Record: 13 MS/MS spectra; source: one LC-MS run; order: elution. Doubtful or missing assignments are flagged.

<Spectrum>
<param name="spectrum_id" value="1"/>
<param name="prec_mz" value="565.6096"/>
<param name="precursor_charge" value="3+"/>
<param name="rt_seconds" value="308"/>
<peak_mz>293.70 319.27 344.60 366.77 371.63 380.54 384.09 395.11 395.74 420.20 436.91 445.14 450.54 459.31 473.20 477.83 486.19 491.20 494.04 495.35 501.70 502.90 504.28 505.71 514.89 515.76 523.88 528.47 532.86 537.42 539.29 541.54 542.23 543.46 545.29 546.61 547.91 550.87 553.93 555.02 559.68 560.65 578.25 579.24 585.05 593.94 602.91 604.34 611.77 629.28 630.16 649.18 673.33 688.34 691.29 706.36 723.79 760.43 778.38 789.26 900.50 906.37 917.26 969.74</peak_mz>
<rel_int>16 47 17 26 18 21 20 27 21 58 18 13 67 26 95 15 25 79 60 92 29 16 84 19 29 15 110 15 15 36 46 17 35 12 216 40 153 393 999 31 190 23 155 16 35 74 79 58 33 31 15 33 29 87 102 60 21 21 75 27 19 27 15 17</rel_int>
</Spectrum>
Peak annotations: [(319.27, "y3+ +SGR"), (420.20, "y4+ +T"), (491.20, "y5+ +A"), (578.25, "y6+ +S"), (706.36, "y8+ +GA"), (395.11, "y9++ +T[-18.0106]"), (459.31, "y10++ +Q"), (604.34, "b4+"), (691.29, "b5+ +S"), (778.38, "b6+ +S"), (906.37, "b7+ +Q"), (495.35, "b8++ +T[-18.0106]"), (523.88, "b9++ +G"), (473.20, "y5-H2O+"), (688.34, "y8-H2O+"), (673.33, "b5-H2O+"), (760.43, "b6-H2O+"), (579.24, "y6+ isotope")]
Rank 1: [+229.1629]-TGSESSQT[-18.0106]GASATSGR - 75%; alternatively [+229.1629]-TGSESSQTGAS[-18.0106]ATSGR - 5%
Too few site-determining ions to place the modification firmly.
Protein match: Eukaryotic translation initiation factor 4B (Eif4b, Q8BGD9)

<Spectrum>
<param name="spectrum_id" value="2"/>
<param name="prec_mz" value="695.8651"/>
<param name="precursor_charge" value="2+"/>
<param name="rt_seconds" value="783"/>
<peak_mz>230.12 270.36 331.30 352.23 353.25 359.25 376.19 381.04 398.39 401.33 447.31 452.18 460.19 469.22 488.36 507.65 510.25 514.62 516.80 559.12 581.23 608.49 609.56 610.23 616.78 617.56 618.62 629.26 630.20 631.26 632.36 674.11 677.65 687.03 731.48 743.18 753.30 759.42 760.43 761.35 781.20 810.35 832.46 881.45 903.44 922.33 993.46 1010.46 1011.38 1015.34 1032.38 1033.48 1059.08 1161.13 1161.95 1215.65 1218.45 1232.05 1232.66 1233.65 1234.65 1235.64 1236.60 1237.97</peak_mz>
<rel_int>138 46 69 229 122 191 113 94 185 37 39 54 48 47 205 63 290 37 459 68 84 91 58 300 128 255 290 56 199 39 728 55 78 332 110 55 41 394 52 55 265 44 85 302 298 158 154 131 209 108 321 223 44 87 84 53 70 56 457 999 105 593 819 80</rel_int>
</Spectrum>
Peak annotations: [(376.19, "y1+ +K[+229.1629]"), (447.31, "y2+ +A"), (610.23, "y3+ +Y"), (761.35, "y4+ +E[+21.9819]"), (381.04, "y4++"), (832.46, "y5+ +A"), (903.44, "y6+ +A"), (452.18, "y6++"), (1032.38, "y7+ +E"), (516.80, "y7++"), (559.12, "b3+ +[+229.1629]-EEA"), (630.20, "b4+ +A"), (781.20, "b5+ +E[+21.9819]"), (1015.34, "b7+ +YA"), (743.18, "y4-H2O+"), (507.65, "y7-H2O++"), (460.19, "a2+"), (753.30, "a5+"), (359.25, "b1+ or y1-NH3+"), (687.03, "p-H2O++"), (631.26, "b4+ isotope"), (1033.48, "y7+ isotope")]
Rank 1: [+229.1629]-EEAAEYAK[+229.1629] with a sodium ion in place of a proton (+21.982 Da) (unlocalised) - 90%

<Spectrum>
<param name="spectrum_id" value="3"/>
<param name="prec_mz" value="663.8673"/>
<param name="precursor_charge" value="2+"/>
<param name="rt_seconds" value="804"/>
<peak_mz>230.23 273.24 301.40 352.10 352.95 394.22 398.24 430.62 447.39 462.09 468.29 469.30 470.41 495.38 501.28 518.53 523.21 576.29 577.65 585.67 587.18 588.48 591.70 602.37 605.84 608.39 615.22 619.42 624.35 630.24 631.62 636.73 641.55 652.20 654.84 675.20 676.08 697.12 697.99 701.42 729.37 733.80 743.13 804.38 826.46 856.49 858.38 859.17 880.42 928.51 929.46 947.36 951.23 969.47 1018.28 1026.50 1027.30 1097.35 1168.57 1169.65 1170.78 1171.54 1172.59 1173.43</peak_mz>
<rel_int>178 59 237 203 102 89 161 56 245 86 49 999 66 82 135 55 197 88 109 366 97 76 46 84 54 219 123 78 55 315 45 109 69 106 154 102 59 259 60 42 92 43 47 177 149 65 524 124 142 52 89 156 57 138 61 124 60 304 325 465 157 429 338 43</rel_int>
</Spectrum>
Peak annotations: [(447.39, "y2+ +AK[+229.1629]"), (826.46, "y5+ +EVE[+21.9819]"), (1026.50, "y7+ +AE"), (301.40, "b1+ +[+229.1629]-A"), (501.28, "b3+ +AE"), (630.24, "b4+ +E"), (729.37, "b5+ +V"), (880.42, "b6+ +E[+21.9819]"), (469.30, "y6-H2O++"), (273.24, "a1+"), (602.37, "a4+"), (701.42, "a5+"), (654.84, "p-H2O++")]
Rank 1: [+229.1629]-AAEEVEAK[+229.1629] and a sodium ion in place of a proton (+21.982 Da), position not fixed by the fragments - 90%

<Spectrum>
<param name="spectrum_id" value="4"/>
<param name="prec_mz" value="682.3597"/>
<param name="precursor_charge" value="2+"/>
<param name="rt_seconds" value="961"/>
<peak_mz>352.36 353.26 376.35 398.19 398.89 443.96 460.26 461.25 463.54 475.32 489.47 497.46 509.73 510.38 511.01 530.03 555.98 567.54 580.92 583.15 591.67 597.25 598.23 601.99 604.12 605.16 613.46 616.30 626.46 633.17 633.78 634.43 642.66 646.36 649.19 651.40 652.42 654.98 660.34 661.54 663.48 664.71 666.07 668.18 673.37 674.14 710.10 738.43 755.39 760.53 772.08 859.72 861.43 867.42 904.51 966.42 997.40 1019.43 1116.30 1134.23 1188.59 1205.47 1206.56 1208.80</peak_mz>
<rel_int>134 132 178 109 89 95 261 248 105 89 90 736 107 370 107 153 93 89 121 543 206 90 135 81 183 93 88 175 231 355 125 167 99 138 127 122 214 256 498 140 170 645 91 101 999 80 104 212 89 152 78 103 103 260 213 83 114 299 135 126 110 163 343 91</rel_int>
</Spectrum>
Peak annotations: [(376.35, "y1+ +K[+229.1629]"), (475.32, "y2+ +V"), (626.46, "y3+ +E[+21.9819]"), (755.39, "y4+ +E"), (1019.43, "y6+ +TY"), (510.38, "y6++"), (738.43, "b4+"), (673.37, "p-H2O++")]
Rank 1: [+229.1629]-DTYEEVK[+229.1629] plus a sodium ion in place of a proton (+21.982 Da), site not determined - 75%; alternatively [+229.1629]-DDRNEEK[+229.1629] - 5%
More than one peptide fits the precursor and some of the fragments.

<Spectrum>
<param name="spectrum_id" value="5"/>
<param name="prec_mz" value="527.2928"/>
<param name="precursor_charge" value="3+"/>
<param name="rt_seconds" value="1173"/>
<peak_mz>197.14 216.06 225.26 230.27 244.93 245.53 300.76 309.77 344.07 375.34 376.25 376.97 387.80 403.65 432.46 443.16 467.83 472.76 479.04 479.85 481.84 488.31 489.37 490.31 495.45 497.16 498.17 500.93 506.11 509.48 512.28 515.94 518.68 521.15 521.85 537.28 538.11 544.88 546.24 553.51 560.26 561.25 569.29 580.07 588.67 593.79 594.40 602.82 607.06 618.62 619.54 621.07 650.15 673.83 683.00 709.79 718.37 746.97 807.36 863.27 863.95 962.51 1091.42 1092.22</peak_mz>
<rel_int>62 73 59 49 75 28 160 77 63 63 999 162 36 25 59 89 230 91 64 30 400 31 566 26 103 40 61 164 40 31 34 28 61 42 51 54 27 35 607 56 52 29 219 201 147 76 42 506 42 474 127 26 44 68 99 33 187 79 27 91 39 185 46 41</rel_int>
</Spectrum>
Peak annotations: [(376.25, "y1+ +K[+229.1629]"), (489.37, "y2+ +L"), (500.93, "y7++"), (569.29, "y8++ +H"), (683.00, "y10++ +QV"), (718.37, "y11++ +A"), (746.97, "y12++ +G"), (216.06, "b3+ +SGA"), (344.07, "b4+ +Q"), (443.16, "b5+ +V"), (580.07, "b6+ +H"), (403.65, "b8++ +PE"), (863.27, "b9+ +G"), (962.51, "b10+ +V"), (481.84, "b10++"), (1091.42, "b11+ +E"), (546.24, "b11++"), (602.82, "b12++ +L"), (472.76, "b10-H2O++"), (618.62, "y3+ or y9++"), (490.31, "y2+ isotope")]
Rank 1: SGAQVHPEGVELK[+229.1629] - 99%
Calculated mass: 1578.8569 Da | Bond coverage: 11 of 12 | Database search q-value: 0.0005 | Protein match: Guanine nucleotide-exchange factor SEC12 (Preb, Q9WUQ2) | Residues whose order the peaks leave open: P7-E8

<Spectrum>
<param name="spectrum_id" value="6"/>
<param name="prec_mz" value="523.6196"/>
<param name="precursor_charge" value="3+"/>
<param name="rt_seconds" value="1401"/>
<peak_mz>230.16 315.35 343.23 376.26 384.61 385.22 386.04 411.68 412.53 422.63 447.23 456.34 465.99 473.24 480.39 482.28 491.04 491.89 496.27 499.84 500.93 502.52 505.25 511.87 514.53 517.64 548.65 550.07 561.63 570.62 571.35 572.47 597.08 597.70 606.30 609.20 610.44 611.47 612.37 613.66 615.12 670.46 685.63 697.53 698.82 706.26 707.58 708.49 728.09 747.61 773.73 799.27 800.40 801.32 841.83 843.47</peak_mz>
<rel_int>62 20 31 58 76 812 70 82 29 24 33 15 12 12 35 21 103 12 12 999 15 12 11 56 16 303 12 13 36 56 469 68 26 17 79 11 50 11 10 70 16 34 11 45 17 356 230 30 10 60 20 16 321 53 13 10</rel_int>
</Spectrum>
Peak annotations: [(376.26, "y1+ +K[+229.1629]"), (447.23, "y2+ +A"), (610.44, "y3+ +Y"), (747.61, "y4+ +H"), (499.84, "y6++ +ND[+21.9819]"), (571.35, "b3+ +[+229.1629]-LID"), (411.68, "b5++ +ND[+21.9819]"), (480.39, "b6++ +H"), (491.04, "y6-H2O++"), (315.35, "a1+"), (517.64, "p-H2O+++"), (572.47, "b3+ isotope"), (611.47, "y3+ isotope")]
Rank 1: [+229.1629]-LIDNDHYAK[+229.1629] and a sodium ion in place of a proton (+21.982 Da), position not fixed by the fragments - 90%
Protein match: Spectrin alpha chain, erythrocytic 1 (Spta1, P08032)

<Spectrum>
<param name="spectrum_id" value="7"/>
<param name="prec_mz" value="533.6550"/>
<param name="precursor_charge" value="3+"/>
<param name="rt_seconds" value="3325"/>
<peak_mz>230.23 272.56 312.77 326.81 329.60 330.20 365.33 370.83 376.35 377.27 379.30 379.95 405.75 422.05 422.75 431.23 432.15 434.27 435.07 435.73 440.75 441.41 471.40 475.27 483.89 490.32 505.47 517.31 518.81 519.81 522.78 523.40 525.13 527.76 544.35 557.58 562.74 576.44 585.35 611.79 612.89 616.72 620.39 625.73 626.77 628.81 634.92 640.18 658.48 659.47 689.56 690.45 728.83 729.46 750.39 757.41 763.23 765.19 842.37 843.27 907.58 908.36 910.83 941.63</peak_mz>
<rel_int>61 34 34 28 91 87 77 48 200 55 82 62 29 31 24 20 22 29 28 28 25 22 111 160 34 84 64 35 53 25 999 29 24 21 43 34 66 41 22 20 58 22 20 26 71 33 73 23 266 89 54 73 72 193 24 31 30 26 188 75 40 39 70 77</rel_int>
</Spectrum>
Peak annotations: [(376.35, "y1+ +K[+229.1629]"), (475.27, "y2+ +V"), (544.35, "y3+ +S[-18.0106]"), (658.48, "y4+ +N"), (330.20, "y4++"), (379.30, "y5++ +V"), (471.40, "b2+ +[+229.1629]-LQ"), (729.46, "b4+ +EE"), (941.63, "b6+ +IV"), (377.27, "y1+ isotope"), (659.47, "y4+ isotope")]
Rank 1: [+229.1629]-LQEEIVNS[-18.0106]VK[+229.1629] - 90%
Calculated mass: 1597.9445 Da | Bond coverage: 7 of 9 | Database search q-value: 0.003 | Residues whose order the peaks leave open: L1-Q2

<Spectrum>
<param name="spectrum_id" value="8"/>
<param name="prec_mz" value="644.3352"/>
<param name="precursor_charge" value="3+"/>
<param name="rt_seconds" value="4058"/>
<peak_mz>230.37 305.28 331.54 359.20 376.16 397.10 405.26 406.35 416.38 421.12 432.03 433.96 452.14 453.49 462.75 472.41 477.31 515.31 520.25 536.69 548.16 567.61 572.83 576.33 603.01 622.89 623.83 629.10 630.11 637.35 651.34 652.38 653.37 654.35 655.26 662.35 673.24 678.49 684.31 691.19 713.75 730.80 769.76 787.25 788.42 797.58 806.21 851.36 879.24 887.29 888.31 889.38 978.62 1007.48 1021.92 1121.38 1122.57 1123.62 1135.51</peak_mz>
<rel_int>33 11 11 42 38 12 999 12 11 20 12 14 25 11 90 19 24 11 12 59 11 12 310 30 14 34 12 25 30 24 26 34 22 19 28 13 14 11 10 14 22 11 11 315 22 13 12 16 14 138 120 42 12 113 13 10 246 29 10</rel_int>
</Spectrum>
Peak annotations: -
Rank 1: unassigned

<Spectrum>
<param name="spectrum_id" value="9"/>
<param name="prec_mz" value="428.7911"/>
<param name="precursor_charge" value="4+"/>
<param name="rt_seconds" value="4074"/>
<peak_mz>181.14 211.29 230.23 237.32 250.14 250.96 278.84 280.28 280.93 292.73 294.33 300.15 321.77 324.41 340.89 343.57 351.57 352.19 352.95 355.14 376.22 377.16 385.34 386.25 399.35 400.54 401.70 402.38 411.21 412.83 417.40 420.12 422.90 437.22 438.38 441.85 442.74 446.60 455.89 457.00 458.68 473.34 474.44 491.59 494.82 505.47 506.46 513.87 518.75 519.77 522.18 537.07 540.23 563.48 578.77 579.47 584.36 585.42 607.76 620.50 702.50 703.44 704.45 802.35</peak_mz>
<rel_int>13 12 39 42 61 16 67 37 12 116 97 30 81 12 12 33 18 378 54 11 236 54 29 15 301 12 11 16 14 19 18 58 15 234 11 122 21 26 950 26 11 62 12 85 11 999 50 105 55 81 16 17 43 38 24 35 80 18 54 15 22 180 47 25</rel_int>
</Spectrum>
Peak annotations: [(376.22, "y1+ +K[+229.1629]"), (473.34, "y2+ +P"), (237.32, "y2++"), (278.84, "y3++ +T[-18.0106]"), (703.44, "y4+ +F"), (352.19, "y4++"), (563.48, "y8++"), (294.33, "b1++ +[+229.1629]-K[+229.1629]"), (399.35, "b3++ +PL"), (455.89, "b4++ +I"), (505.47, "b5++ +V"), (377.16, "y1+ isotope"), (474.44, "y2+ isotope"), (704.45, "y4+ isotope")]
Rank 1: [+229.1629]-K[+229.1629]PLIVFT[-18.0106]PK[+229.1629] - 90%
Calculated mass: 1711.1369 Da | Bond coverage: 7 of 8 | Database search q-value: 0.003 | Residues whose order the peaks leave open: P2-L3

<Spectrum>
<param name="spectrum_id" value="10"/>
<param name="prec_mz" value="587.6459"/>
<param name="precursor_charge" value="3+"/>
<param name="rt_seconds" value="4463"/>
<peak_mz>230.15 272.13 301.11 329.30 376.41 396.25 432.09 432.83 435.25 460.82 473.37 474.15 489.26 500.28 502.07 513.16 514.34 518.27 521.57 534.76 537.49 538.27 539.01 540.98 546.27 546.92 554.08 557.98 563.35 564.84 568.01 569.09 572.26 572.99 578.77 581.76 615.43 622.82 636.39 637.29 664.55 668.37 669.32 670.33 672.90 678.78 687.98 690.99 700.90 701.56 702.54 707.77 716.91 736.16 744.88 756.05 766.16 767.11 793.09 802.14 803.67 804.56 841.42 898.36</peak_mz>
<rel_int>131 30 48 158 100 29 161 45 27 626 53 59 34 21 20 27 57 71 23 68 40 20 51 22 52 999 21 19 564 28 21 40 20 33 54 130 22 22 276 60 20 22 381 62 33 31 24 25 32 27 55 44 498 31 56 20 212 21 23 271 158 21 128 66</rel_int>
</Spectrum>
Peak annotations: [(376.41, "y1+ +K[+229.1629]"), (489.26, "y2+ +L"), (636.39, "y3+ +F"), (460.82, "y5++ +FD[+21.9819]"), (518.27, "y6++ +D"), (546.92, "y7++ +G"), (668.37, "y9++ +QD"), (716.91, "y10++ +P"), (329.30, "b1+ +[+229.1629]-V"), (669.32, "b4+ +PQD"), (841.42, "b6+ +GD"), (563.35, "b8++ +FD[+21.9819]"), (581.76, "p-H2O+++"), (637.29, "y3+ isotope"), (670.33, "b4+ isotope")]
Rank 1: [+229.1629]-VPQDGDFDFLK[+229.1629] with a sodium ion in place of a proton (+21.982 Da) (unlocalised) - 90%

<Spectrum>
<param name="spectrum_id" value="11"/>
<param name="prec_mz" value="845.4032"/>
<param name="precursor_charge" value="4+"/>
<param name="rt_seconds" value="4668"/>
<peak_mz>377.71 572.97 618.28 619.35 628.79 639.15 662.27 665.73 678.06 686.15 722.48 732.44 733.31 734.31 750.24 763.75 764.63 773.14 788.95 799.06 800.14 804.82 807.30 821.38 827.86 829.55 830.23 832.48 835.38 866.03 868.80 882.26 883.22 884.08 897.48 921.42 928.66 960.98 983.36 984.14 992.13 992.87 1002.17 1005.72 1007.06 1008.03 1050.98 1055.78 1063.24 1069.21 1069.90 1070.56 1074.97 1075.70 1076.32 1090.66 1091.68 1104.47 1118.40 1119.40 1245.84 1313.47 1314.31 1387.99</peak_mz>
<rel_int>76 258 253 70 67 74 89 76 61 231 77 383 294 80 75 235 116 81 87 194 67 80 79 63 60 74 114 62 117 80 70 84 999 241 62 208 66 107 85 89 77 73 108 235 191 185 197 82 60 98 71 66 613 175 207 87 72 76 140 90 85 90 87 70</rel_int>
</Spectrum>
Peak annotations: [(732.44, "y4+"), (572.97, "y7++ +FQD[+21.9819]"), (686.15, "y9++ +PE"), (750.24, "y10++ +E"), (799.06, "y11++ +P"), (665.73, "y14+++ +IER"), (763.75, "y16+++ +YM"), (921.42, "y20+++"), (983.36, "y22+++ +AD"), (1007.06, "y23+++ +A"), (618.28, "b4+"), (832.48, "b6+ +DV"), (1090.66, "b8+ +EE"), (1118.40, "b17++"), (804.82, "b12-H2O++"), (883.22, "y19+++ or b13-H2O++"), (1091.68, "b8+ isotope")]
Rank 1: [+229.1629]-MAADDVEEYMIERPEPEFQDLNEK[+229.1629] with a sodium ion in place of a proton (+21.982 Da) (unlocalised) - 90%

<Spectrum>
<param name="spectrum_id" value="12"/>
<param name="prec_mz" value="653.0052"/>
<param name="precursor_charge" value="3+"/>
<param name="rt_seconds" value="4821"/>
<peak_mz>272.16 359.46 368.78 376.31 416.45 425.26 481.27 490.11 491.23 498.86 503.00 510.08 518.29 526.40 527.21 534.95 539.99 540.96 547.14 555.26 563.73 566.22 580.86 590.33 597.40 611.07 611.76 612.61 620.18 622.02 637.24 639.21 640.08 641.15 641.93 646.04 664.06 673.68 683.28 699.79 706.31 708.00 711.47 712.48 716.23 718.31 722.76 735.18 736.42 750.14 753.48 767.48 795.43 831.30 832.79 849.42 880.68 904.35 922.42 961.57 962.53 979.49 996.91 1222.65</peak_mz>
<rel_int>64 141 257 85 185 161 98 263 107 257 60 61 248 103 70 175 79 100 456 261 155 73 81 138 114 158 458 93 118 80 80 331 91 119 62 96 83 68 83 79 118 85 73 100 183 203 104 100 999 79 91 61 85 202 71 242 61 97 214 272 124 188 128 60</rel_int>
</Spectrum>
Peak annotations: [(526.40, "y4+"), (639.21, "y5+ +L"), (736.42, "y6+ +P"), (368.78, "y6++"), (922.42, "y8+ +GE"), (979.49, "y9+ +G"), (490.11, "y9++"), (563.73, "y10++ +F"), (620.18, "y11++ +L"), (718.31, "b5+"), (831.30, "b6+ +L"), (518.29, "b8++ +FG"), (547.14, "b9++ +G"), (611.76, "b10++ +E"), (716.23, "b12++ +PL"), (1222.65, "y11-NH3+"), (640.08, "y5+ isotope")]
Rank 1: [+229.1629]-SAFS[-18.0106]NLFGGEPLSYTR - 60%; alternatively [+229.1629]-S[-18.0106]AFSNLFGGEPLSYTR - 20%
Too few site-determining ions to place the modification firmly.

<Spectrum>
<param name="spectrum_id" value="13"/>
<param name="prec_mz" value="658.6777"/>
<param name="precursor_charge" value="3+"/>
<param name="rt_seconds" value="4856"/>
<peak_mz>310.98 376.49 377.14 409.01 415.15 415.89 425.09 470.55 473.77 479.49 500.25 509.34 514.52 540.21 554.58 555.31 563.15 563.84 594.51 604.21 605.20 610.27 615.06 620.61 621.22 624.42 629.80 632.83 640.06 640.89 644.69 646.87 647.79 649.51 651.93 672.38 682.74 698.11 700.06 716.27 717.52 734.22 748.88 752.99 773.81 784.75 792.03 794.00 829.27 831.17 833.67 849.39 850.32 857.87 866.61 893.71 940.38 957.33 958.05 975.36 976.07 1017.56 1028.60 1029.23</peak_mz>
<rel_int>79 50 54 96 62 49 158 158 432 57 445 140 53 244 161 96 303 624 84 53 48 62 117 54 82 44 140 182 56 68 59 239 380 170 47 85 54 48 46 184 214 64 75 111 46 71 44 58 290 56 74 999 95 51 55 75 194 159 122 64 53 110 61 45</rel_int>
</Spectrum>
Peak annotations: [(716.27, "y6+"), (829.27, "y7+ +L"), (415.15, "y7++"), (957.33, "y8+ +Q"), (1028.60, "y9+ +A"), (563.15, "y10++ +P"), (377.14, "b1+ +[+229.1629]-F"), (540.21, "b2+ +Y"), (734.22, "b4+ +PP"), (849.39, "b5+ +D"), (473.77, "b6++ +P"), (1017.56, "b7+ +A"), (509.34, "b7++"), (629.80, "b9++ +QL"), (940.38, "y8-NH3+"), (500.25, "b7-H2O++"), (850.32, "b5+ isotope")]
Rank 1: [+229.1629]-FYPPDPAQLT[-18.0106]EDITR - 40%; alternatively [+229.1629]-FYPPDPAQLTEDIT[-18.0106]R - 20%; alternatively [+229.1629]-FYPPDPAQLTED[-18.0106]ITR - 20%; alternatively [+229.1629]-FYPPDPAQLTE[-18.0106]DITR - 10%
Too few site-determining ions to place the modification firmly.

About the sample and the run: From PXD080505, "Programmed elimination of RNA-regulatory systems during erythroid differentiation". Species in the dataset: Homo sapiens and Mus musculus. Sample conditions: material: sorted blood reticulocytes; method: TMT multiplexed, SPS-MS3 with FAIMS; fraction: BPRP fraction 05. The protease used was trypsin. MS2 fragmentation method: CID. Expect fragment mass errors of up to 0.5 m/z.